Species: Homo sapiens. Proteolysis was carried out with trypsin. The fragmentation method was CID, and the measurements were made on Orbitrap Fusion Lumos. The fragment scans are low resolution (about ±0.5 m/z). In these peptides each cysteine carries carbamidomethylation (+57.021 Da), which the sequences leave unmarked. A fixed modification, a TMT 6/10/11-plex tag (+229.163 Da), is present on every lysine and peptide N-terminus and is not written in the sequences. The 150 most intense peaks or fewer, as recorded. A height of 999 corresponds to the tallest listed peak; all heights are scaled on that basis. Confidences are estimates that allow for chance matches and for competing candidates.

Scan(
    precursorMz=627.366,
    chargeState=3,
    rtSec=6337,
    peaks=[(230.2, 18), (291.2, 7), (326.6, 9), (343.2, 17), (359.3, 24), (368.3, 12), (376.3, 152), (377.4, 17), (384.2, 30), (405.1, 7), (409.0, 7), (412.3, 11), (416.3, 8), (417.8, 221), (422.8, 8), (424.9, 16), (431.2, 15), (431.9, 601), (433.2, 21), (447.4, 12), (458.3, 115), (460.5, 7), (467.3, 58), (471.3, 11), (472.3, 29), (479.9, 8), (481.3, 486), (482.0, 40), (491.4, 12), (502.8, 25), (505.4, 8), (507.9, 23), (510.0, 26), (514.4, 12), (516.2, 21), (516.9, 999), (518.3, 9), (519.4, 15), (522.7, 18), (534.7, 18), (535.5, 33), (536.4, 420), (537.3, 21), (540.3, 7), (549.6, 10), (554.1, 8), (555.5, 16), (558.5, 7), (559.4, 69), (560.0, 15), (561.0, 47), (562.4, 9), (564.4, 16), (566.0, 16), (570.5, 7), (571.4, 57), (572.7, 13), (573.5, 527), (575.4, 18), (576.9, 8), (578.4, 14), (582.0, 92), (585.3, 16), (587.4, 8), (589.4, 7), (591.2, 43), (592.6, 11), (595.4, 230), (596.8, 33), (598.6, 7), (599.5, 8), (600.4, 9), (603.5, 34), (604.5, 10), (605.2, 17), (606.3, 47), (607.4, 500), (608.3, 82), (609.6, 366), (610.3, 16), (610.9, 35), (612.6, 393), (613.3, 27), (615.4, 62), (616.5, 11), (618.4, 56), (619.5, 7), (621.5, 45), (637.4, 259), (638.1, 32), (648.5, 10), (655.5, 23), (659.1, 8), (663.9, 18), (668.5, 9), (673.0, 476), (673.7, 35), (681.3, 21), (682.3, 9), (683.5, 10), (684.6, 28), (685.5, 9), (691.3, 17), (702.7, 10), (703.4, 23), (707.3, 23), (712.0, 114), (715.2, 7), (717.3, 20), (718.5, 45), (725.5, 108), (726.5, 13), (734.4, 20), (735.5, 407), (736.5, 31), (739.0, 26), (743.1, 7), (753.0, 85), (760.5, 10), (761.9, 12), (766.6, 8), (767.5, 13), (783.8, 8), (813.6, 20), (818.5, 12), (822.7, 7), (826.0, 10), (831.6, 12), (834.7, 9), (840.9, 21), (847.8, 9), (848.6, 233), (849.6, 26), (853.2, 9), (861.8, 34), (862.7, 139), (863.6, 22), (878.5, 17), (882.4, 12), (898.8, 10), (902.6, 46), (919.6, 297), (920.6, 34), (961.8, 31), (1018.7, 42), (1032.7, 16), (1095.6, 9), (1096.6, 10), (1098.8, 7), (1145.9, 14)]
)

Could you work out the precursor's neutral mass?
In daltons, 1879.076, from (m/z − 1.00728) × 3.

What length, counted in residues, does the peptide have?
Its length is 13 residues.

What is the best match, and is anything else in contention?
LDLPGHVALQACK (prob. 0.99)

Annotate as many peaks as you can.
- y1, 376.3
- y1 13C, 377.4
- b6^2+, 431.9
- b2, 458.3
- b7^2+, 481.3
- y7^2+, 510.0
- b8^2+, 516.9
- y2, 536.4
- y2 13C, 537.3
- b3, 571.4
- b9^2+, 573.5
- y3, 607.4
- y3 13C, 608.3
- b10^2+, 637.4
- y10^2+, 655.5
- b11^2+, 673.0
- y11^2+, 712.0
- b5, 725.5
- b5 13C, 726.5
- y4, 735.5
- y4 13C, 736.5
- b12^2+, 753.0
- y5, 848.6
- y5 13C, 849.6
- b6, 862.7
- b6 13C, 863.6
- y6-NH3, 902.6
- y6, 919.6
- y6 13C, 920.6
- y7, 1018.7

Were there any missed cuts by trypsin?
No missed sites.

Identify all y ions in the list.
y1, y2, y3, y4, y5, y6, y7, y10 and y11.

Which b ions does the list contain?
b2, b3, b5, b6, b7, b8, b9, b10, b11 and b12.

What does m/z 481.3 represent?
m/z 481.3 = b7^2+; the first 7 residues (LDLPGHV), charge 2+.